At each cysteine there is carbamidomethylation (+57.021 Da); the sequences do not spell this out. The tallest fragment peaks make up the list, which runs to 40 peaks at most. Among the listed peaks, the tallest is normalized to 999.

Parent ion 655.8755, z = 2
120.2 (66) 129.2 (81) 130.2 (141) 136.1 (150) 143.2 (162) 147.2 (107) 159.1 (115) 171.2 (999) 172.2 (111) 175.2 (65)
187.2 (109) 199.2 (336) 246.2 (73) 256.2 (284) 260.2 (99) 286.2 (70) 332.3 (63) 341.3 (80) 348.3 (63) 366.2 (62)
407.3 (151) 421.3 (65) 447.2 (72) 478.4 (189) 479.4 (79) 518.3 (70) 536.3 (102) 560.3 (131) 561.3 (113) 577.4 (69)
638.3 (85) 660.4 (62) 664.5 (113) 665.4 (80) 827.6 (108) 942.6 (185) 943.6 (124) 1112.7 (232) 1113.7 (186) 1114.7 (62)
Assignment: VVGIDYSVAFIK, probability 99%
Cleavages seen: 10 of 11
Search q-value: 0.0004
Taxon: Trypanosoma brucei
Measured neutral mass: 1309.736 Da
Order not fixed by the main ion series: none
Peak labels: 147.2 [y1]; 260.2 [y2]; 407.3 [y3]; 478.4 [y4]; 577.4 [y5]; 664.5 [y6]; 827.6 [y7]; 942.6 [y8]; 1112.7 [y10]; 199.2 [b2]; 256.2 [b3]; 129.2 [y1-H2O]; 130.2 [y1-NH3]; 171.2 [a2]; 341.3 [a4]; 120.2 [F immonium]; 136.1 [Y immonium]; 479.4 [y4 iso1]; 943.6 [y8 iso1]; 1113.7 [y10 iso1]

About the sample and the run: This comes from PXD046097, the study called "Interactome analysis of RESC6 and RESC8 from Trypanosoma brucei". Biological source: Trypanosoma brucei. Proteolysis: trypsin. Instrument = Orbitrap Fusion Lumos; fragmentation = HCD. Expect fragment mass errors of up to 0.5 m/z.